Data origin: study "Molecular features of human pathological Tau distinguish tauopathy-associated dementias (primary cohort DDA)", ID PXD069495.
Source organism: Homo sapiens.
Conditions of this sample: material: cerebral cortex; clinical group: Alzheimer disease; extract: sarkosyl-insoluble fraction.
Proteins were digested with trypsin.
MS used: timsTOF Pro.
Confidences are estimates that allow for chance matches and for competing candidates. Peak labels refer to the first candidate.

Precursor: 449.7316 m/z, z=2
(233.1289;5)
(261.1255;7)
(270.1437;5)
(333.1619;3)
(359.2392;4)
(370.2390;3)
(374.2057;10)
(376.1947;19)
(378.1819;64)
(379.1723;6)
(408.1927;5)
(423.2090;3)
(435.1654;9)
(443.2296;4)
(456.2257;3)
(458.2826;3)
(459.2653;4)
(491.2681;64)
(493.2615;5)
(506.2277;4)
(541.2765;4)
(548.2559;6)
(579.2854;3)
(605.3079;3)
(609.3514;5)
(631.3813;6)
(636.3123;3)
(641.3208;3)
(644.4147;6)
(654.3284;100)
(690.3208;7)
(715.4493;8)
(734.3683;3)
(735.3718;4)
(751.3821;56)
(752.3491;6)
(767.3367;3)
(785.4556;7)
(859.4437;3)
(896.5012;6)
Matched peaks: 378.1819 y3+ +C[+71.0371]GK | 491.2681 y4+ +L | 654.3284 y5+ +Y | 751.3821 y6+ +P | 376.1947 y6++ | 408.1927 b3+ +FPY | 752.3491 b6+ +LC[+71.0371]G | 233.1289 PY-CO internal | 261.1255 PY internal | 374.2057 PYL internal | 548.2559 PYLC[+71.0371] internal
Match: FPYLC[+71.0371]GK
Estimated probability: 0.99
Alternatives: none in contention
Chemical formula: C43H63N9O10S
Error: +7.5 ppm
Bond coverage: 5 of 6
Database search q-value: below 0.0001
From protein: Sodium- and chloride-dependent GABA transporter 1 (SLC6A1, P30531)
Residues: 70-76
Taxon: Homo sapiens
Precursor neutral mass: 897.449 Da